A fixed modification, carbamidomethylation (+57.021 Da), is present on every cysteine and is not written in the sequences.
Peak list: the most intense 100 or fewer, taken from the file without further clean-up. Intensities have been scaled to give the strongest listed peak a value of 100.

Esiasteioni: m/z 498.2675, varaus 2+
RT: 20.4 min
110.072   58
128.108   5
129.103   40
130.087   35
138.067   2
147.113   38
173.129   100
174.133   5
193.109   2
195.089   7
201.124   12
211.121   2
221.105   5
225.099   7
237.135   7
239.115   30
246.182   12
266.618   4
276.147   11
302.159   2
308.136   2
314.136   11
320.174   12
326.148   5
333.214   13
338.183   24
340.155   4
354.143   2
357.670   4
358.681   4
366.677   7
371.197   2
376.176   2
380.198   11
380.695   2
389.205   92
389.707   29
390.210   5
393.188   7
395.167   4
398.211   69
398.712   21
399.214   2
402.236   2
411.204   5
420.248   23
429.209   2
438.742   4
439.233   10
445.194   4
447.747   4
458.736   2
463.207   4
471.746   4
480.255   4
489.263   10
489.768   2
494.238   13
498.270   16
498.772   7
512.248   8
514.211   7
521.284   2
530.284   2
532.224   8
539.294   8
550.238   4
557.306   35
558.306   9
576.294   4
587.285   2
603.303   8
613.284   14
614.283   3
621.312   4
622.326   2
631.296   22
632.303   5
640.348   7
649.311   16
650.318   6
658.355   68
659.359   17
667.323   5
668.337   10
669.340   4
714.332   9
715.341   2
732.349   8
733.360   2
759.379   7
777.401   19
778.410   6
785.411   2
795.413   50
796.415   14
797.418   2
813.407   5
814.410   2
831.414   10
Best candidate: TVHTHSSVK
Probability correct: 0.99
Modified residues: none | Formula: C42H70N14O14 | Monoisotopic mass: 994.5196 Da | Backbone bonds with an ion: 8 of 8 | Taxon: Homo sapiens | Order not fixed by the main ion series: none
What each peak is: 110.072 (imm(H)), 129.103 (y(1)-H2O+), 130.087 (y(1)-NH3+), 147.113 (y(1)+), 173.129 (a(2)+), 174.133 (a(2)+ 13C), 201.124 (b(2)+), 211.121 (int HT-CO), 221.105 (int HT-H2O), 225.099 (int HS), 237.135 (int VH), 239.115 (int HT), 246.182 (y(2)+), 308.136 (int THS-H2O), 320.174 (b(3)-H2O+), 326.148 (int THS), 333.214 (y(3)+), 338.183 (b(3)+), 366.677 (b(7)-H2O++), 376.176 (int HTH), 389.205 (y(7)-H2O++), 389.707 (y(7)-H2O++ 13C), 390.210 (y(7)-H2O++ 13C2), 398.211 (y(7)++), 398.712 (y(7)++ 13C), 399.214 (y(7)++ 13C2), 402.236 (y(4)-H2O+), 411.204 (int HSSV), 420.248 (y(4)+), 438.742 (y(8)-H2O++), 439.233 (b(4)+), 447.747 (y(8)++), 463.207 (int HTHS), 489.263 (precursor-H2O++), 489.768 (precursor-H2O++ 13C), 498.270 (precursor++), 498.772 (precursor++ 13C), 539.294 (y(5)-H2O+), 557.306 (y(5)+), 558.306 (y(5)+ 13C), 576.294 (b(5)+), 640.348 (y(6)-H2O+), 658.355 (y(6)+), 659.359 (y(6)+ 13C), 732.349 (b(7)-H2O+), 777.401 (y(7)-H2O+), 778.410 (y(7)-H2O+ 13C), 795.413 (y(7)+), 796.415 (y(7)+ 13C), 797.418 (y(7)+ 13C2), 831.414 (b(8)-H2O+)

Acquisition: Origin (species): Homo sapiens. The fragmentation method was HCD.